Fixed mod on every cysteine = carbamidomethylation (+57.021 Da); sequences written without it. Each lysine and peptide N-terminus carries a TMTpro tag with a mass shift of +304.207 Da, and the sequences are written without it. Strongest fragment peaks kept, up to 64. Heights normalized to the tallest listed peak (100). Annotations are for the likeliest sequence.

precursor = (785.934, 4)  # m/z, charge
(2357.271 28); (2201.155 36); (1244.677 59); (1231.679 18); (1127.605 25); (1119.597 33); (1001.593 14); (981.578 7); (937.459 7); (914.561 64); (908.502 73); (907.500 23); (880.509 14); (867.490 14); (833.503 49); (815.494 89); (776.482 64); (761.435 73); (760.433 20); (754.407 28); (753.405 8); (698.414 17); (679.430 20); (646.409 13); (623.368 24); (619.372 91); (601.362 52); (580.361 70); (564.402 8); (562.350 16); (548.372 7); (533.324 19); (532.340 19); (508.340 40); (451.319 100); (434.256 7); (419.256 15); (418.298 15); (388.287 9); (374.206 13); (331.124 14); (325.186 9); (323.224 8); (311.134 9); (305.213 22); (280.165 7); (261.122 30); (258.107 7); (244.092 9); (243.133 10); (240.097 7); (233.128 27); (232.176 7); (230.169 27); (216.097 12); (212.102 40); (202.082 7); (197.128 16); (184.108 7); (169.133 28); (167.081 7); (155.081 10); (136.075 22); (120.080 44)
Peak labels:
| m/z | ion |
|---|---|
| 451.319 | y1 |
| 580.361 | y2 |
| 679.430 | y3 |
| 776.482 | y4 |
| 833.503 | y5 |
| 419.256 | b1 |
| 532.340 | b2 |
| 619.372 | b3 |
| 815.494 | b5 |
| 914.561 | b6 |
| 1001.593 | b7 |
| 1244.677 | b9 |
| 562.350 | y2-18 |
| 601.362 | b3-18 |
| 698.414 | b4-18 |
| 155.081 | internal GP |
| 169.133 | internal PV-28 |
| 197.128 | internal PV |
| 202.082 | internal SN |
| 216.097 | internal SQ |
| 240.097 | internal EQ-18 |
| 243.133 | internal EL |
| 244.092 | internal NE |
| 258.107 | internal EQ |
| 331.124 | internal SNE |
| 120.080 | imm F |
| 305.213 | cleaved tag |
Candidate peptides:
* NLSPVVSNELLEQAFSQFGPVEK (99%)
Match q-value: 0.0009 | Protein: Paraspeckle component 1 (Pspc1, Q8R326) | Position in protein: 161-183 | Neutral mass: 3139.707 Da

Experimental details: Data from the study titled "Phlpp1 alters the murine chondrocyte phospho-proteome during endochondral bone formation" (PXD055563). The sample derives from Mus musculus. Recorded for this sample: material: chondrocytes; extract: total protein (unenriched); fraction: 12. Proteolysis was carried out with trypsin. Source instrument: Orbitrap Fusion Lumos.